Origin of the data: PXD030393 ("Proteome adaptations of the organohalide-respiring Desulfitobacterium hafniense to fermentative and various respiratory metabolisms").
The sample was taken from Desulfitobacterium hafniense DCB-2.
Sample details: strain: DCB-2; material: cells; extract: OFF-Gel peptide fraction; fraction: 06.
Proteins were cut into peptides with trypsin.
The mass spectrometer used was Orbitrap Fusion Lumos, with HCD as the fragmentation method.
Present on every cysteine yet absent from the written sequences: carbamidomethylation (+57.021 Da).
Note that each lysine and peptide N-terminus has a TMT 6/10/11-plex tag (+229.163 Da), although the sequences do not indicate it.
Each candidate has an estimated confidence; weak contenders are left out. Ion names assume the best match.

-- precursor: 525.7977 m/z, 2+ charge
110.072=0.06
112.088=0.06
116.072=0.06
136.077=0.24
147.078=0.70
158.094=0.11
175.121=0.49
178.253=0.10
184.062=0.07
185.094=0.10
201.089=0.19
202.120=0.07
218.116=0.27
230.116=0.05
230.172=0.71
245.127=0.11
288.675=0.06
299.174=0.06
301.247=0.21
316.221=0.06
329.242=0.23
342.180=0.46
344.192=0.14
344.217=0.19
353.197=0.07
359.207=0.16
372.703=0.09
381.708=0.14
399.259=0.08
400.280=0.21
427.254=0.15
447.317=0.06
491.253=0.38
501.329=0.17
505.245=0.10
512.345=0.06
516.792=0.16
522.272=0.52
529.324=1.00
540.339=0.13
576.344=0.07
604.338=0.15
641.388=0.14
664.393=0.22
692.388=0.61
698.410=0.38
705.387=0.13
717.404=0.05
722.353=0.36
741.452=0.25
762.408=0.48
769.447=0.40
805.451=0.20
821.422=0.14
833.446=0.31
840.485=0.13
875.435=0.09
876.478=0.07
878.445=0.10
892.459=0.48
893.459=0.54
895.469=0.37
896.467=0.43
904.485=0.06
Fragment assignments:
175.121 y1 +R
359.207 y3 +PS
522.272 y4 +Y
722.353 y6 +AE
329.242 b1 +V
400.280 b2 +A
529.324 b3 +E
692.388 b4 +Y
876.478 b6 +PS
158.094 y1-NH3
245.127 y2-NH3
342.180 y3-NH3
505.245 y4-NH3
301.247 a1
501.329 a3
664.393 a4
516.792 prec-H2O++
112.088 imm(R-NH3)
136.077 imm(Y)
230.172 whole tag
Sequences that fit:
1. VAEYPSR 95%
Mods: only the fixed ones
Molecular formula: C44[13C]4H76N11[15N]O14
Intensity explained: 43%
Cleavages seen: 5 of 6
Protein match: site-specific DNA-methyltransferase (adenine-specific) (Dhaf_3954, B8FSH9)
Residues: 53-59
Species: Desulfitobacterium hafniense
Precursor neutral mass: 1049.581 Da